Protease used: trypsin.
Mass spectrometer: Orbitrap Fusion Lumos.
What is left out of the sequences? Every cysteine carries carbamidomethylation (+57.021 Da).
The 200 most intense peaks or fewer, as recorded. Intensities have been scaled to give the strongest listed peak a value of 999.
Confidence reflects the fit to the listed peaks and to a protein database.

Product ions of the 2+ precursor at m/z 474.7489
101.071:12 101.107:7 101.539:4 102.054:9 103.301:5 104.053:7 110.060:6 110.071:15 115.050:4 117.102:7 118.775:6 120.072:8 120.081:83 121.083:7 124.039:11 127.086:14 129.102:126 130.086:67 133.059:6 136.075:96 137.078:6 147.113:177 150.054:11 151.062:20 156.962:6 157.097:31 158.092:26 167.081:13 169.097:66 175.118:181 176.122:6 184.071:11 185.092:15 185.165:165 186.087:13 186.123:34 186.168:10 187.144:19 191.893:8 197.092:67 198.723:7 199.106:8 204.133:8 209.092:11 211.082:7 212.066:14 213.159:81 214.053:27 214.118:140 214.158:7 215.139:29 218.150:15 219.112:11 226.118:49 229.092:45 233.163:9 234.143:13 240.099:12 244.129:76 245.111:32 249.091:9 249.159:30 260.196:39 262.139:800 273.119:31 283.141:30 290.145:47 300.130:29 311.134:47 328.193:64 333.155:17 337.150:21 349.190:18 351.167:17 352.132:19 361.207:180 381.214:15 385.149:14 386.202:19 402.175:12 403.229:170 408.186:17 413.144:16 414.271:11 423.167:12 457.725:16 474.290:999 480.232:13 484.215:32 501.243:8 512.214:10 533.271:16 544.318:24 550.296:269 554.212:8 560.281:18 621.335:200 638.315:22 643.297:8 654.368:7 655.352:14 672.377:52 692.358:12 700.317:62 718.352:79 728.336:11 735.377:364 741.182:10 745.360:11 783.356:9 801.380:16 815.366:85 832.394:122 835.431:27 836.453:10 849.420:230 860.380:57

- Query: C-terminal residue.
  Arginine (R).

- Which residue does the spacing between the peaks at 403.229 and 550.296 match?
  Subtraction gives 147.067, which matches the residue mass of phenylalanine (F) (147.068).

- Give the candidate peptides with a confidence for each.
  VNNAFLDR
Confidence: 99%

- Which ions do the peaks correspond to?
  120.081 -> imm(F); 121.083 -> imm(F) 13C; 158.092 -> y1-NH3; 175.118 -> y1; 176.122 -> y1 13C; 186.123 -> a2; 197.092 -> b2-NH3; 214.118 -> b2; 273.119 -> y2-NH3; 290.145 -> y2; 300.130 -> int. NNA; 311.134 -> b3-NH3; 333.155 -> int. NAF; 386.202 -> y3-NH3; 403.229 -> y3; 533.271 -> y4-NH3; 550.296 -> y4; 621.335 -> y5; 718.352 -> y6-NH3; 735.377 -> y6; 832.394 -> y7-NH3; 849.420 -> y7

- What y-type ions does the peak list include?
  y1, y2, y3, y4, y5, y6 and y7.

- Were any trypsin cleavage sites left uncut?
  No, none.